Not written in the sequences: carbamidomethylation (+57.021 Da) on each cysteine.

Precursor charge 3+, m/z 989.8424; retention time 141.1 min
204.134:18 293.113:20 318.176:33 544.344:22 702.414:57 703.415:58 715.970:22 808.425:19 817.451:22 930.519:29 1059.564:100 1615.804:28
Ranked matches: {"TTLFNLLTGVYEPSEGSVELDGTLLNGK": "good, 90%"}
Mods: none
Formula: C132H211N31O46
Cleavages seen: 7 of 27
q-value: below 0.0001
Protein's organism: Streptococcus mutans
Order not shown by the fragments: T1-E12, P13-V18, L20-D21, G22-T23, G27-K28
Identified fragments:
204.134 y2
293.113 int YE
318.176 y3
544.344 y5
702.414 y7
930.519 y9
1059.564 y10
1615.804 y16

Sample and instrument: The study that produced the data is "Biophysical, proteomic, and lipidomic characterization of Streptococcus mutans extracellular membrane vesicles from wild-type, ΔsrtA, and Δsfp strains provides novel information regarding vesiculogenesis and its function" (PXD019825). Derived from Streptococcus mutans serotype C. Digest: trypsin. Spectrometer: Q Exactive HF.